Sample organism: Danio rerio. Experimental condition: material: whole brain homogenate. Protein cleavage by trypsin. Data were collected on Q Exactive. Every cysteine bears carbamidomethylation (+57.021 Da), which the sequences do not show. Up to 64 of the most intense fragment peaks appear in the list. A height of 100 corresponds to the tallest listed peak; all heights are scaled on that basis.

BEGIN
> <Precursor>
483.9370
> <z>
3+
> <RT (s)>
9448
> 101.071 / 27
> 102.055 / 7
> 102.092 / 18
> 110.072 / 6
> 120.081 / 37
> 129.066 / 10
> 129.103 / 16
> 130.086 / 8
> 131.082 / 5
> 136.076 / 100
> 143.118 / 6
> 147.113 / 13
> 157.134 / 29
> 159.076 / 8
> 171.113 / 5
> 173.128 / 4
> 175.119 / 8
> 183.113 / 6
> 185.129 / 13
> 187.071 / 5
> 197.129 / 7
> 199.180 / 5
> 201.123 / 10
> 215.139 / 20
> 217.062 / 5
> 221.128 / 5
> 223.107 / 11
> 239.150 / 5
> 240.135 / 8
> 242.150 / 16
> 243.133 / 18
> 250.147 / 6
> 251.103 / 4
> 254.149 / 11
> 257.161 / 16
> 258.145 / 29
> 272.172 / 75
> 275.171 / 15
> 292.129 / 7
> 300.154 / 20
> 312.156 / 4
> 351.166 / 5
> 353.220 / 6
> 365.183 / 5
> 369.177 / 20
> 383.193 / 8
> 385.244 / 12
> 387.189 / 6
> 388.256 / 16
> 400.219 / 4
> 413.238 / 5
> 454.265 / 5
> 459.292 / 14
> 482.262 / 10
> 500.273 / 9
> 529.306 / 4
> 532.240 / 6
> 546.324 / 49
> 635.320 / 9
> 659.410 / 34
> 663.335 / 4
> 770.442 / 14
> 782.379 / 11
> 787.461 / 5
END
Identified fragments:
147.11,y1+
275.17,y2+
388.26,y3+
459.29,y4+
546.32,y5+
659.41,y6+
787.46,y7+
243.13,b2+
300.15,b3+
413.24,b4+
500.27,b5+
663.34,b6+
129.10,y1-H2O+
130.09,y1-NH3+
257.16,y2-H2O+
258.15,y2-NH3+
529.31,y5-NH3+
770.44,y7-NH3+
482.26,b5-H2O+
215.14,a2+
385.24,a4+
131.08,internal SA-CO
143.12,internal GL-CO
157.13,internal AL-CO
159.08,internal SA
171.11,internal GL
173.13,internal LS-CO
183.11,internal LS-H2O
185.13,internal AL
187.07,internal EG
201.12,internal LS
223.11,internal SY-CO
242.15,internal QL
251.10,internal SY
292.13,internal YQ
387.19,internal EGLS
400.22,internal QLSA
101.07,immonium Q
102.06,immonium E
136.08,immonium Y
Peptide call: IEGLSYQLSALQK
Confidence: 99%
Mods: none | Explained intensity: 68% | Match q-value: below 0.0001 | Organism: Danio rerio | Precursor neutral mass: 1448.789 Da | Order not fixed by the main ion series: I1-E2